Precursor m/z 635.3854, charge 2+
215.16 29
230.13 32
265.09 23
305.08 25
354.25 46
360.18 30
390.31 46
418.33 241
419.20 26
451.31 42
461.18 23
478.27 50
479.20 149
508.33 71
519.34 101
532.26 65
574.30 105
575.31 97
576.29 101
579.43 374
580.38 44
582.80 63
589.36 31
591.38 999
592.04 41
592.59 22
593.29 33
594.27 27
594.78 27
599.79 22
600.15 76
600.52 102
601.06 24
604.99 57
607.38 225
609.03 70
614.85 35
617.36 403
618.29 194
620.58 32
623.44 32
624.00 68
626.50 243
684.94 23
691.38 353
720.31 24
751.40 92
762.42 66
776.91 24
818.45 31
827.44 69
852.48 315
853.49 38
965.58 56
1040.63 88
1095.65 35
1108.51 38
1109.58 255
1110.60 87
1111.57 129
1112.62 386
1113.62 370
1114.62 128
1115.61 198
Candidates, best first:
1. [+304.2071]-LTGDAGK[+304.2071] (almost certain)
Modified residues: a TMTpro tag on the N-terminus and a TMTpro tag on K7; Error: -1.8 ppm; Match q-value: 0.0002; Source protein: Uncharacterized protein (KY5_4996, A0A291QEV6); Protein positions: 111-117; Taxon: Streptomyces formicae; Order not shown by the fragments: none
Fragment matches:
215.16 29 unknown
230.13 32 unknown
265.09 23 unknown
305.08 25 unknown
354.25 46 unknown
360.18 30 unknown
390.31 46 a1
418.33 241 b1
419.20 26 b1 M+1
451.31 42 y1
461.18 23 unknown
478.27 50 unknown
479.20 149 unknown
508.33 71 y2
519.34 101 b2
532.26 65 unknown
574.30 105 unknown
575.31 97 unknown
576.29 101 b3
579.43 374 y3
580.38 44 y3 M+1
582.80 63 unknown
589.36 31 unknown
591.38 999 unknown
592.04 41 unknown
592.59 22 unknown
593.29 33 unknown
594.27 27 unknown
594.78 27 unknown
599.79 22 unknown
600.15 76 unknown
600.52 102 unknown
601.06 24 unknown
604.99 57 unknown
607.38 225 unknown
609.03 70 unknown
614.85 35 unknown
617.36 403 unknown
618.29 194 unknown
620.58 32 unknown
623.44 32 unknown
624.00 68 unknown
626.50 243 p-18^2+
684.94 23 unknown
691.38 353 b4
720.31 24 unknown
751.40 92 y5
762.42 66 b5
776.91 24 unknown
818.45 31 unknown
827.44 69 unknown
852.48 315 y6
853.49 38 y6 M+1
965.58 56 unknown
1040.63 88 unknown
1095.65 35 unknown
1108.51 38 unknown
1109.58 255 unknown
1110.60 87 unknown
1111.57 129 unknown
1112.62 386 unknown
1113.62 370 unknown
1114.62 128 unknown
1115.61 198 unknown

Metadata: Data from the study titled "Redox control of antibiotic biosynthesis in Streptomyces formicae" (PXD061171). The sample was obtained from Streptomyces formicae. Sample conditions: material: whole-cell biomass; medium: SFM agar; time: 5 days growth. The digesting enzyme was trypsin. Precursors were fragmented using CID; instrument: Orbitrap Eclipse. Fragments were measured at unit resolution, so match them within 0.5 m/z.